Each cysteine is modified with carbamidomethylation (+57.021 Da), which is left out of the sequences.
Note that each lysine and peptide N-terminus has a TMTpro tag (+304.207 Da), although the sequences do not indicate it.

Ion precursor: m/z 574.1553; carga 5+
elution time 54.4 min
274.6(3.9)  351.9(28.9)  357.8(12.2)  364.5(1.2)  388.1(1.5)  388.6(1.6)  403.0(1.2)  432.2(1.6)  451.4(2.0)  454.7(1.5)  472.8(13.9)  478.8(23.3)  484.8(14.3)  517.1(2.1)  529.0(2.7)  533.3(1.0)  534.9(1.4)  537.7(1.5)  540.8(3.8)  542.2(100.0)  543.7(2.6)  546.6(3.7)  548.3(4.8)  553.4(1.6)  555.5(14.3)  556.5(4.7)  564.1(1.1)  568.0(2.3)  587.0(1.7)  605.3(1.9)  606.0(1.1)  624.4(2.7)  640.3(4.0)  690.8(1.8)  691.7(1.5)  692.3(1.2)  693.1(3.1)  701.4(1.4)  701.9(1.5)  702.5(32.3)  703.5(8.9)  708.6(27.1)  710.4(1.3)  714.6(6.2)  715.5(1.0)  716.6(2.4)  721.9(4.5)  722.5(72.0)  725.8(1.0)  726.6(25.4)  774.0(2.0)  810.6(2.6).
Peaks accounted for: 548.3 y2, 702.5 y4, 351.9 y4^2, 568.0 y5^2, 624.4 y6^2, 708.6 y8^2, 472.8 y8^3, 555.5 b5^2, 726.6 b9^2, 810.6 b11^2, 722.5 b13^3, 703.5 y4 13C
Candidates: {"TSPSKPSSAPALKPGPK": 0.99}
Formula: C105[13C]28H224N24[15N]8O35; Share of listed intensity explained: 51%; Cleavages seen: 6 of 16; Protein match: Microtubule-associated protein 4 (Map4, P27546); Organism: Mus musculus; Order taken from the database: T1-K5, P6-A9, P10-A11, P14-G15, P16-K17

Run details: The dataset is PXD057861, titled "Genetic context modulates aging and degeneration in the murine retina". Origin (species): Mus musculus. Sample conditions: material: retina; mixed conditions: nine mouse strains at 4, 12 and 18 months, both sexes, plus pooled carrier channel. Enzyme: trypsin. Instrument: Orbitrap Eclipse; fragmentation: CID. The fragment scans are low resolution (about ±0.5 m/z).